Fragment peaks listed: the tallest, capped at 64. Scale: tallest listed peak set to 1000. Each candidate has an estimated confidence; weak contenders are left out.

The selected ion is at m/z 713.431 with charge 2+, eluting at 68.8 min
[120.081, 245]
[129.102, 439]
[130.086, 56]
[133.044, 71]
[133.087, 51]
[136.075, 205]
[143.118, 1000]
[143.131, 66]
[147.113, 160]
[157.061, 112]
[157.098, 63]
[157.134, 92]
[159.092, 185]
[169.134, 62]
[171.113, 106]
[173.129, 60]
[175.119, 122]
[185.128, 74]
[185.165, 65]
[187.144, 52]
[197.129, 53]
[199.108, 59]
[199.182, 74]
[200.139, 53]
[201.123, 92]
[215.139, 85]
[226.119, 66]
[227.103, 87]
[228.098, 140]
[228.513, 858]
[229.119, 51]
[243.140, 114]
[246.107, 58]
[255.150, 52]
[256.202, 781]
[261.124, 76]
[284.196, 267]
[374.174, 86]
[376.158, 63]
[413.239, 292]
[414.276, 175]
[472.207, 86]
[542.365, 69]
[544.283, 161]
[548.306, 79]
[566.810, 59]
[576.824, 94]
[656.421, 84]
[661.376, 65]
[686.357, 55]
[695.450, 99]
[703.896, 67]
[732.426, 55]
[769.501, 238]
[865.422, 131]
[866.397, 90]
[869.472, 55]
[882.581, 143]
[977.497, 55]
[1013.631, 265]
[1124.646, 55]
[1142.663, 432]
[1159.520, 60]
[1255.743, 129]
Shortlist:
* (+57.02)-LLEMILNKPGLK [likely]
Neutral mass: 1424.847 Da
Assignments: {"y1": 147.113, "y4": 414.276, "y5": 542.365, "y6": 656.421, "y7": 769.501, "y8": 882.581, "y9": 1013.631, "y10": 1142.663, "y11": 1255.743, "b1": 171.113, "b2": 284.196, "b3": 413.239, "b4": 544.283, "y1-18": 129.102, "y1-17": 130.086, "y10-18": 1124.646, "a1": 143.118, "a2": 256.202, "int. LEM": 374.174}

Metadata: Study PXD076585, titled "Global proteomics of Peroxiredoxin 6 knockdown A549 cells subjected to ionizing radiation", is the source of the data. This sample is of Homo sapiens origin. Recorded for this sample: strain: A549; material: cells. Digest: trypsin. Instrument and fragmentation method: Orbitrap Exploris 480, HCD.